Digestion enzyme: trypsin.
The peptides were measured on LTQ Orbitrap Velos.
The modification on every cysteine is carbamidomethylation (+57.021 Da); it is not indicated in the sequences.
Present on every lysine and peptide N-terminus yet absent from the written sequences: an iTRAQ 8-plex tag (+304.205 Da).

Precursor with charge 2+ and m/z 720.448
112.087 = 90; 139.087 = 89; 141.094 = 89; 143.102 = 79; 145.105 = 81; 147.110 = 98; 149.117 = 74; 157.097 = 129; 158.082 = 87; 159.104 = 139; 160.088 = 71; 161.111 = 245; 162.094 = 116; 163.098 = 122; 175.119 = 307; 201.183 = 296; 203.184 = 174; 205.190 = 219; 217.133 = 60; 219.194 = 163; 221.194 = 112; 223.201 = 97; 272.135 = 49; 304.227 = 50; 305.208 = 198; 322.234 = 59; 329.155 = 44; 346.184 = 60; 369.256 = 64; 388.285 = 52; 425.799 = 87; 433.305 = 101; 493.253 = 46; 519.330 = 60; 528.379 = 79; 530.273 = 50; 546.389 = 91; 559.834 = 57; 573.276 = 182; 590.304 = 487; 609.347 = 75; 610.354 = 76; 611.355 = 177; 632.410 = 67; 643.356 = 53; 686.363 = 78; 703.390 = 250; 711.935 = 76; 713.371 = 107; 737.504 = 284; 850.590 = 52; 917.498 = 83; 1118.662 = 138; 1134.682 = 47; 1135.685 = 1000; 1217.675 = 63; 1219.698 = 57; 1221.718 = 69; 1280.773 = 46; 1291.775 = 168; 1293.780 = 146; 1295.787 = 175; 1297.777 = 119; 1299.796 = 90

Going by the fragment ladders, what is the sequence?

From precursor m/z 720.448 and charge 2+, the neutral mass comes to 1438.881 Da.

Stepping through the y ions from the C-terminus, beginning from water plus a proton (19.018):
y1 175.119: +156.101 = R
y3 346.184: +171.065 = possibly G + N (order not shown)
y4 493.253: +147.069 = F
y5 590.304: +97.051 = P
y6 703.390: +113.086 = L/I
Between the last y ion and the whole peptide (MH+): 736.50 = K(+304.21) with the terminal +304.21

Beginning at a proton (1.007), read the b ions from the N-terminus:
b1 737.504: +736.497 = K(+304.21) with the terminal +304.21
b2 850.590: +113.086 = L/I

Partial sequence: KLPF[171.065]R. Each L may be isoleucine.

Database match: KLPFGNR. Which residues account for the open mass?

171.065 Da is GN, whose residues add up to 171.064.
The peptide's calculated mass is 1438.887 Da.

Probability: 98%
Fragment assignments:
175.12: y1
346.18: y3
493.25: y4
590.30: y5
703.39: y6
737.50: b1
850.59: b2
272.14: y2-NH3
329.16: y3-NH3
573.28: y5-NH3
686.36: y6-NH3
711.94: p-NH3++
112.09: imm. R-NH3